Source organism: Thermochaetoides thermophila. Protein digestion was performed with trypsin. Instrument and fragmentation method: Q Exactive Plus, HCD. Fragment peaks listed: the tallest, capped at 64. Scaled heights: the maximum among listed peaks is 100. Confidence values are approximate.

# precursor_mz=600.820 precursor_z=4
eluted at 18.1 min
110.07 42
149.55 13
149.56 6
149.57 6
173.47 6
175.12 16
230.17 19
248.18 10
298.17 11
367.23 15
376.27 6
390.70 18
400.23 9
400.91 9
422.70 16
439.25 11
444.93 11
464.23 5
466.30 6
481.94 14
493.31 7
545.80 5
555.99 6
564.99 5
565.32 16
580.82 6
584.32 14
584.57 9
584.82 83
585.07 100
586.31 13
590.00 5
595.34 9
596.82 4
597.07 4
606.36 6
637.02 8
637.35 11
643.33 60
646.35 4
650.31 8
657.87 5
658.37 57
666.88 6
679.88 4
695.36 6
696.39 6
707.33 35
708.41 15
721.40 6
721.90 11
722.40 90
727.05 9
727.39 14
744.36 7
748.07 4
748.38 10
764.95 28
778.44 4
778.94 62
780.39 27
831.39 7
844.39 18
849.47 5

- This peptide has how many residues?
  Number of residues: 16.

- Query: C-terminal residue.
  It is arginine (R).

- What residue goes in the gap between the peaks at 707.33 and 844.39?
  Observed difference: 137.06. Matching residue: histidine (H). Residue mass: 137.06.

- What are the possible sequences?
  * (tmt)-HVETFK(tmt)DQIHGWM(ox)AAR (99%)

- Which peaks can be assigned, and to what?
  585.07 [precursor-64^4+i], 722.40 [b8^2], 584.82 [precursor-64^4], 778.94 [b9^2], 643.33 [y6-64], 658.37 [b7^2], 110.07 [imm. H], 707.33 [y6], 780.39 [y7-64], 230.17 [whole tag], 844.39 [y7], 390.70 [y7-64^2], 565.32 [b10^3], 175.12 [y1], 422.70 [y7^2], 367.23 [b1], 481.94 [b8^3], 584.32 [b11^3], 586.31 [y5-64], 298.17 [b3^2], 439.25 [b7^3], 400.23 [y4-64], 400.91 [b6^3], 595.34 [b3], 650.31 [y5], 696.39 [b4], 466.30 [b2], 695.36 [b13^3], 464.23 [y4], 646.35 [b12^3]

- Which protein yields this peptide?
  Dienelactone hydrolase domain-containing protein (CTHT_0013300, G0S1E4, Chaetomium thermophilum), residues 299 to 314.

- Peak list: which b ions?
  b1, b2, b3, b4, b6, b7, b8, b9, b10, b11, b12 and b13.

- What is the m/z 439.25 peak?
  m/z 439.25 is assigned as b7^3, that is, the first 7 residues (HVETFKD), charge 3+.